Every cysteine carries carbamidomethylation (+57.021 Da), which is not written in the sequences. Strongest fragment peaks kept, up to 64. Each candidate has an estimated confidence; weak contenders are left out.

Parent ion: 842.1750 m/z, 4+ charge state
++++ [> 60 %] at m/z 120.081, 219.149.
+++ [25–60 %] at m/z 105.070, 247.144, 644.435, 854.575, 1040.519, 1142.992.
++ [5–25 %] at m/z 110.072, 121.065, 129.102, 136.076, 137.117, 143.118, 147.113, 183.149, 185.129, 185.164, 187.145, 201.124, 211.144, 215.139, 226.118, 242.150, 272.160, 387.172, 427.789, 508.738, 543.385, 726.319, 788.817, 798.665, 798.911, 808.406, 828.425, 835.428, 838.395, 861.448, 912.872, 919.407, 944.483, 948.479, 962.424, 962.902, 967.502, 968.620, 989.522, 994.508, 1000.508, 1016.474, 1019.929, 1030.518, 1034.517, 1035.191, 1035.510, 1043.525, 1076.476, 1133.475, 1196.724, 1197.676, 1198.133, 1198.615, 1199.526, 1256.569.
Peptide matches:
1. FVSAIEGMHPN[+0.9840]QEDHETFVDINPLTGIILK | 60%
2. FVSAIEGMHPNQ[+0.9840]EDHETFVDINPLTGIILK | 30%
The doubt is over which residue is modified.
Observed mass: 3364.671 Da
Fragment ions, taking the likeliest candidate: 147.113: y1 | 187.145: y3(2+) | 543.385: y5 | 644.435: y6 | 854.575: y8 | 427.789: y8(2+) | 968.620: y9 | 1196.724: y11 | 1040.519: y28(3+) | 247.144: b2 | 962.424: b17(2+) | 1142.992: b20(2+) | 1199.526: b21(2+) | 1256.569: b22(2+) | 129.102: y1-18 | 1076.476: b19-18(2+) | 219.149: a2 | 183.149: int. PL-28 | 185.129: int. AI | 211.144: int. PL | 215.139: int. LT | 272.160: int. SAI | 110.072: imm H | 120.081: imm F

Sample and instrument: Sample: Homo sapiens. Sample conditions: material: prostate tissue, FFPE radical prostatectomy; extract: whole cell protein extract, FASP digest; method: super-SILAC spike-in, SAX fractionation, Q Exactive. The proteins were cleaved with trypsin. For these spectra the fragmentation method was HCD.